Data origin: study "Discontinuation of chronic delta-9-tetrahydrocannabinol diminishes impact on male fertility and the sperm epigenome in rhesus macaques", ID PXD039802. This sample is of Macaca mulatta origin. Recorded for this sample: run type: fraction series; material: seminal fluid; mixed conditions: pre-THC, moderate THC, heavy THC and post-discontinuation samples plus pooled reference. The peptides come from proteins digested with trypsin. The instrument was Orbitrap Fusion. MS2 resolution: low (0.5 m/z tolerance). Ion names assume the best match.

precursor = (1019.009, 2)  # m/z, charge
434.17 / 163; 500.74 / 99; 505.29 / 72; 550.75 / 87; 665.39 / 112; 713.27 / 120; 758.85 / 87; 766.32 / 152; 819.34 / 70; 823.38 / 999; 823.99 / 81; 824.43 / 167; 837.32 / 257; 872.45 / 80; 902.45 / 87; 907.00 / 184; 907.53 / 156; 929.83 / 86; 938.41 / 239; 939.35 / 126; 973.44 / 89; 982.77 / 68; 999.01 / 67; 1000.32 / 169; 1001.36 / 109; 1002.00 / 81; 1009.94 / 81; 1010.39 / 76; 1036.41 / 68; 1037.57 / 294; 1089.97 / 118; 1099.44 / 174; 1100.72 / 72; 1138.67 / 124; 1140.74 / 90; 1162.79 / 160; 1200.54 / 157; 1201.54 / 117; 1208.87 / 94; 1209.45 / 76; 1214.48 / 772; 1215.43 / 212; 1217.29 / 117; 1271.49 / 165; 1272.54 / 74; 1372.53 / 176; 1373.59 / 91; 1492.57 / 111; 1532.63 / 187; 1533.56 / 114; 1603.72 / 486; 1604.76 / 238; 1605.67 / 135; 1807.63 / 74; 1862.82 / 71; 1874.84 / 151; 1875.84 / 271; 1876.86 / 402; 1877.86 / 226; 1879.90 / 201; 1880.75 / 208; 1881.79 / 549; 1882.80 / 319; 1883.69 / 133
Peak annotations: 434.17 -> b1, 505.29 -> b2, 665.39 -> b3, 766.32 -> b4, 819.34 -> b5-H2O, 823.38 -> y7, 837.32 -> b5, 938.41 -> y8, 939.35 -> y8 isotope, 1000.32 -> b6, 1001.36 -> b6 isotope, 1009.94 -> precursor-H2O^2+, 1037.57 -> y9, 1099.44 -> b7, 1200.54 -> y10, 1201.54 -> y10 isotope, 1214.48 -> b8, 1215.43 -> b8 isotope, 1271.49 -> y11, 1272.54 -> y11 isotope, 1372.53 -> y12, 1373.59 -> y12 isotope, 1492.57 -> b10, 1532.63 -> y13, 1533.56 -> y13 isotope, 1603.72 -> y14, 1604.76 -> y14 isotope, 1862.82 -> b14
Putative IDs:
1. (tmtpro)-EAC(cam)TAYVDFMISVAR [very strong, 99%]
Chemical formula: C83[13C]7H142N20[15N]2O27S2; Monoisotopic mass: 2036.0032 Da; Explained intensity: 54%; Bonds covered: 10 of 14; Protein: Neprilysin (MME, F7H3Y6); Organism: Macaca mulatta